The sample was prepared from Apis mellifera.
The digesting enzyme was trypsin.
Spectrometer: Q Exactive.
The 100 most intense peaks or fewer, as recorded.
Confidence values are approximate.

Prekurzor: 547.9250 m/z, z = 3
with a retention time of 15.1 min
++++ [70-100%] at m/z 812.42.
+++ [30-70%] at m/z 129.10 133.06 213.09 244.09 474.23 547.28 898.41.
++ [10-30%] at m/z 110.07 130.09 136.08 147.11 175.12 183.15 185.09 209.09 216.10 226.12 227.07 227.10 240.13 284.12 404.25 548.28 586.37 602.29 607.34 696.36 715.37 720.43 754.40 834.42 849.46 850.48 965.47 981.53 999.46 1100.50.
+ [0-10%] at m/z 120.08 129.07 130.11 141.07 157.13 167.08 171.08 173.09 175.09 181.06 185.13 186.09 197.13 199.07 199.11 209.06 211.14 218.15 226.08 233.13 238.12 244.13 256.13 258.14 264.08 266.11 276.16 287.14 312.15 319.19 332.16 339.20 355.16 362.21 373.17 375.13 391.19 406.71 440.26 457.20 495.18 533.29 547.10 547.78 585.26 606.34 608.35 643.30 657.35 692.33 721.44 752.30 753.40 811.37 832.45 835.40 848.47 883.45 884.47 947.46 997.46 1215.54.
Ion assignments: 129.10 is y1-H2O, 130.09 is y1-NH3, 130.11 is y1-H2O isotope, 136.08 is imm(Y), 147.11 is y1, 216.10 is a2, 226.08 is b2-H2O, 227.07 is b2-NH3, 244.09 is b2, 258.14 is y2-H2O, 276.16 is y2, 404.25 is y3, 533.29 is y4, 643.30 is b6, 696.36 is y5, 811.37 is y6, 898.41 is y7, 999.46 is y8, 1100.50 is y9
Match: DQIANTTSDYEKEK, 99%
Modifications: none
Molecular formula: C68H108N18O29
Intensity explained: 29%
Protein match: Heat shock protein 60A (409384, A0A7M7R753)
Location: 371-384
Order not shown by the fragments: D1-Q2, I3-N5